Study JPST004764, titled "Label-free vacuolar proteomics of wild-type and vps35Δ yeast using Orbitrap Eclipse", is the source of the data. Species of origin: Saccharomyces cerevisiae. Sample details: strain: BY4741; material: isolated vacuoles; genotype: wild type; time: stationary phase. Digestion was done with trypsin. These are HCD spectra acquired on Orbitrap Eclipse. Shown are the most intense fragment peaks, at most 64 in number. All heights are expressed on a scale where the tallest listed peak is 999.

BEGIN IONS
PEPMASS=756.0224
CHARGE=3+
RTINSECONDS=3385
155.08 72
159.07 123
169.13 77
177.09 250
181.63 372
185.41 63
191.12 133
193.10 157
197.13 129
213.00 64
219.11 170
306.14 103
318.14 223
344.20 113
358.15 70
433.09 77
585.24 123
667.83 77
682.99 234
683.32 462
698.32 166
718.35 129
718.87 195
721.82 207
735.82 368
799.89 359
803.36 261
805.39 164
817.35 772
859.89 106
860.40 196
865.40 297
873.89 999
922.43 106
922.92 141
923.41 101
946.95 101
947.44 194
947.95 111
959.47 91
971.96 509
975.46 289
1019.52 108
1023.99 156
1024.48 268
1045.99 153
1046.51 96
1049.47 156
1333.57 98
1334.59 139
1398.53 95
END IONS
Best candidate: GQDFHIAGESYAGHYIPVFAS (90%)
PTMs: none | Calculated monoisotopic mass: 2265.0491 Da | Error: -1.6 ppm | Bonds covered: 9 of 20 | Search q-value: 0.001 | From protein: Carboxypeptidase Y (PRC1, P00729) | Protein's organism: Saccharomyces cerevisiae | Measured neutral mass: 2265.045 Da | Specificity: one end was not made by the enzyme
Identified fragments: 159.07 [y2-H2O]; 177.09 [y2]; 306.14 [y3-H2O]; 344.20 [PVF internal]; 358.15 [GHY internal]; 585.24 [b5]; 698.32 [b6]; 735.82 [b14(2+)]; 817.35 [b15(2+)]; 873.89 [b16(2+)]; 922.43 [b17(2+)]; 922.92 [b17(2+)+i]; 971.96 [b18(2+)]; 1333.57 [b13]